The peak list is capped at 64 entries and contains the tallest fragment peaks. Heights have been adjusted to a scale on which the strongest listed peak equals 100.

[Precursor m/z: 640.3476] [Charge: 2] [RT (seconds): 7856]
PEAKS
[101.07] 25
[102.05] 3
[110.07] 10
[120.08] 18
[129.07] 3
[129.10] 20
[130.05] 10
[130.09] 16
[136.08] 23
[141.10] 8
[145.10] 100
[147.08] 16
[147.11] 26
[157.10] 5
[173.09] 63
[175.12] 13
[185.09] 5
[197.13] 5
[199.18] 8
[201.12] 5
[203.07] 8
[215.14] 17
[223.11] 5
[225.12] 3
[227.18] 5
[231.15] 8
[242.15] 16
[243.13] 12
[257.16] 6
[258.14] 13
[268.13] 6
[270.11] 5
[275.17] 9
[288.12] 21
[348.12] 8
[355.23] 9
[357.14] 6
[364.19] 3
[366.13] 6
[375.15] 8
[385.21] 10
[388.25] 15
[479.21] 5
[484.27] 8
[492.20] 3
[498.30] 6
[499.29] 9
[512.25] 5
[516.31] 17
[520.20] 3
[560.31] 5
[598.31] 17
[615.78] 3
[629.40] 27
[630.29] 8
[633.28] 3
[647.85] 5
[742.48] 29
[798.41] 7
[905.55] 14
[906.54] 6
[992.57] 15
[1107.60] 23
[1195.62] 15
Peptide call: TADSYLLQLQK - confident
Error: -1.0 ppm | Matched intensity: 70% | Cleavages seen: 9 of 10 | Source protein: Host cell factor 1 (HCFC1, P51610)
Peak annotations:
101.07 immonium Q
129.10 y1-H2O
130.09 y1-NH3
136.08 immonium Y
145.10 a2
147.11 y1
173.09 b2
199.18 internal LL-CO
203.07 internal DS
227.18 internal LL
242.15 internal LQ
257.16 y2-H2O
258.14 y2-NH3
270.11 b3-H2O
275.17 y2
288.12 b3
348.12 internal DSY-H2O
355.23 internal LLQ
357.14 b4-H2O
364.19 internal SYL
366.13 internal DSY
375.15 b4
388.25 y3
479.21 internal DSYL
498.30 y4-H2O
499.29 y4-NH3
516.31 y4
520.20 b5-H2O
629.40 y5
633.28 b6-H2O
742.48 y6
905.55 y7
992.57 y8
1107.60 y9

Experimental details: Sample species: Homo sapiens. Fragmented using HCD.